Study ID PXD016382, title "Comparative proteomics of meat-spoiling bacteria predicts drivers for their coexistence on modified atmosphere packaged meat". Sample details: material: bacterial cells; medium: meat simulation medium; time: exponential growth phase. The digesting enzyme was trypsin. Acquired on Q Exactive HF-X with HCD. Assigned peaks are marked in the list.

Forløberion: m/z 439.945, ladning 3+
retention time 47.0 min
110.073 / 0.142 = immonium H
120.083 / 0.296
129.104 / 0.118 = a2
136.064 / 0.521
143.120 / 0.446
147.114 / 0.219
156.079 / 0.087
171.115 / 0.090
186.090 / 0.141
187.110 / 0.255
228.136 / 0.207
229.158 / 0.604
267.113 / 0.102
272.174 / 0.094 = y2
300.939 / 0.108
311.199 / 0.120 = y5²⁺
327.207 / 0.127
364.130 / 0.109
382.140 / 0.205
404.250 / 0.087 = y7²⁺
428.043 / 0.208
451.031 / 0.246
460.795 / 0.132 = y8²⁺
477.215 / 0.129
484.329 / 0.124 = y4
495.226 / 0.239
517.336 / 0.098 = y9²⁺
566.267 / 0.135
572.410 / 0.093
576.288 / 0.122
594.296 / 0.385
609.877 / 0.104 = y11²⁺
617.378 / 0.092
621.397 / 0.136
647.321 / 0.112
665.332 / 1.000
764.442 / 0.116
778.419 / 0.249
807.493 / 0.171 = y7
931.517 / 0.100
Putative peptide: VGQLLSVHVIPR
Probability: 90%
PTMs: none | Explained intensity: 15% | Source protein: BMC domain-containing protein (RAK27_04080, A0AAW9K0D6) | Taxon: Carnobacterium maltaromaticum | Measured neutral mass: 1316.813 Da | Stretches of unproven order: G2-Q3, S6-V7, V9-I10, P11-R12